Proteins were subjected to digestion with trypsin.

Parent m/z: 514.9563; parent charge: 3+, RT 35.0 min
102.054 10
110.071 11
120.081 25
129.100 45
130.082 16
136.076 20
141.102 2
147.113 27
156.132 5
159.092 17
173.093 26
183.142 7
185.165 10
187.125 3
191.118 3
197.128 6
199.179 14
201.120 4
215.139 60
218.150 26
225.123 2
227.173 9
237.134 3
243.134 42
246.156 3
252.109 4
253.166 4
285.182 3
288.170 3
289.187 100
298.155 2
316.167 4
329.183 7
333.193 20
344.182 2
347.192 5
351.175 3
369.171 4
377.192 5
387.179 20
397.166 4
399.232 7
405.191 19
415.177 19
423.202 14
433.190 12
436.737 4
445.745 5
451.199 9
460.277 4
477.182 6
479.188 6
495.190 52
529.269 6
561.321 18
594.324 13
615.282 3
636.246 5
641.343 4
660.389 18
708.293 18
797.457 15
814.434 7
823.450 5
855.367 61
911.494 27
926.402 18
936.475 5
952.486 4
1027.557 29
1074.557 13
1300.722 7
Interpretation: IEILYNHVTLEAK (prob. 0.99)
Molecular formula: C71H115N17O21; Precursor error: +1.1 ppm; Explained intensity: 34%; Bonds covered: 11 of 12; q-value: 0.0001; Measured neutral mass: 1541.847 Da; Residues the ladder does not order: I1-E2
Fragment annotation: {"215.139": "a2", "243.134": "b2", "147.113": "y1", "911.494": "y8", "218.150": "y2", "136.076": "imm Y", "561.321": "y5", "660.389": "y6", "797.457": "y7", "1074.557": "y9", "594.324": "y10 2+", "110.071": "imm H", "102.054": "imm E", "1300.722": "y11", "399.232": "y7 2+", "329.183": "y3-H2O", "529.269": "y9-NH3 2+", "347.192": "y3", "460.277": "y4", "201.120": "y2-NH3", "351.175": "internal NHV", "225.123": "b2-H2O", "344.182": "internal TLE"}